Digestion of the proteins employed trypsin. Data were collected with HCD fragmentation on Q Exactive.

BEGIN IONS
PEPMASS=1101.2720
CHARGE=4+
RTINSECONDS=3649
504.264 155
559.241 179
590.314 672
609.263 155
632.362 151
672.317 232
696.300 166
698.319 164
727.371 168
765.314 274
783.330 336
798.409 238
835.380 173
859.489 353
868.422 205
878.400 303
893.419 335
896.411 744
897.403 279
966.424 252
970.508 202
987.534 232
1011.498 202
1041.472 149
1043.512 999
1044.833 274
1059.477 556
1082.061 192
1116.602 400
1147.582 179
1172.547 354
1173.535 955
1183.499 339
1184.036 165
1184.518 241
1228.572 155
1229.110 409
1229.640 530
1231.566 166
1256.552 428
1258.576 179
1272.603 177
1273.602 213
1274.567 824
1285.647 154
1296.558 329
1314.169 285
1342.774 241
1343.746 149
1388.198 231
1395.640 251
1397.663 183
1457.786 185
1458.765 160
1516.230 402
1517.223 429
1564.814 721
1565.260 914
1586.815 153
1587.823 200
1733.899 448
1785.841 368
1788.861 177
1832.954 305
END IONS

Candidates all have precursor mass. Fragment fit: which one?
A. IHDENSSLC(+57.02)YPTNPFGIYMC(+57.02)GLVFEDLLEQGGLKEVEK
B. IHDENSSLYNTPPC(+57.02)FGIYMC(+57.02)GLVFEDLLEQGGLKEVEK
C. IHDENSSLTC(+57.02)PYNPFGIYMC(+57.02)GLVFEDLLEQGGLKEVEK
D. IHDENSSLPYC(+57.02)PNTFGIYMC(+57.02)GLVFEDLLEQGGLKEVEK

B fits best.

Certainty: 0.99
Peak labels: y27^3 at 1043.512 | b10 at 1173.535 | b11 at 1274.567 | b8 at 896.411 | b9 at 1059.477 | y15 at 1733.899 | b11-H2O at 1256.552 | y21^2 at 1229.110 | y26^2 at 1516.230 | y10 at 1116.602 | y8 at 859.489 | b7 at 783.330 | y16 at 1832.954 | b8-H2O at 878.400 | y23^2 at 1314.169 | b7-H2O at 765.314 | y12 at 1342.774 | int PPC(+57.02)FGI at 672.317 | y9 at 987.534 | a8 at 868.422 | y9-NH3 at 970.508 | y14+i at 1587.823 | y19^2 at 1082.061 | y13 at 1457.786 | y20^2 at 1147.582 | b6 at 696.300 | b5 at 609.263 | y4 at 504.264 | y22^2 at 1285.647 | y14 at 1586.815 | y5 at 632.362 | b9-H2O at 1041.472